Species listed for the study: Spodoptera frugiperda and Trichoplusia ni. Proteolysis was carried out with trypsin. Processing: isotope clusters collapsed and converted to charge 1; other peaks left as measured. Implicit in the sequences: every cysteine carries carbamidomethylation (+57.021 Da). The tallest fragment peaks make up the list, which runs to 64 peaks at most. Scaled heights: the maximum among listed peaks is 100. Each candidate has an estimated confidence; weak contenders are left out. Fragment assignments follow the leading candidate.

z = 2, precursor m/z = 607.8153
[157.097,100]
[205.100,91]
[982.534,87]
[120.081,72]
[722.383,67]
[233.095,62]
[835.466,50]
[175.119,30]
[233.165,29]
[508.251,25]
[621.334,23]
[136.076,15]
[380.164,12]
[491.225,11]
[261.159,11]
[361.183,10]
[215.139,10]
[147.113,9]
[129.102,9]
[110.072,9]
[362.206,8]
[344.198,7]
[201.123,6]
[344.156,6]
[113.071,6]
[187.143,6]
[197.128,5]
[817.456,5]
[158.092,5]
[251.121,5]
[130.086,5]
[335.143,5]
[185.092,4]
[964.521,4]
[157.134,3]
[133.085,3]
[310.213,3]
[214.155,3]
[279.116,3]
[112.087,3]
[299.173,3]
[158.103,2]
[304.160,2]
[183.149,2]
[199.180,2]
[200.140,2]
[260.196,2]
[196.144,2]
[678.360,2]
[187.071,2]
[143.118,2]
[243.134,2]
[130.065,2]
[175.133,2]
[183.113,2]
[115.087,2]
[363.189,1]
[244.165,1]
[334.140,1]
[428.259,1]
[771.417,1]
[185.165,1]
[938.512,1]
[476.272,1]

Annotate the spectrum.
imm(R-NH3) = 112.09; imm(F) = 120.08; y1-NH3 = 158.09; y1 = 175.12; int GE = 187.07; int LT-CO = 187.14; int LT-H2O = 197.13; a2 = 205.10; int LT = 215.14; b2 = 233.10; int FL-CO = 233.17; int MF-CO = 251.12; int FL = 261.16; int MF = 279.12; y2 = 304.16; int FGE = 334.14; y3-NH3 = 344.16; int FLT-H2O = 344.20; y3 = 361.18; int FLT = 362.21; b3 = 380.16; y4-NH3 = 491.23; y4 = 508.25; y5 = 621.33; y6 = 722.38; y7-H2O = 817.46; y7 = 835.47; y8-H2O = 964.52; y8 = 982.53

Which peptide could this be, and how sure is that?
TMFLTLFGER (prob. 99%)

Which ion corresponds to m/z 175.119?
m/z 175.119 is due to y1, that is, the last residue (R), charge 1+.

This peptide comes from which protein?
Myosin regulatory light chain sqh (LOC118274584, A0A2H1W6X1, Spodoptera frugiperda), residues 86 to 95.

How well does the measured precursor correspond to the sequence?
Theoretical m/z 607.8155; mass error -0.4 ppm.

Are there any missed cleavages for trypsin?
Missed sites: 0.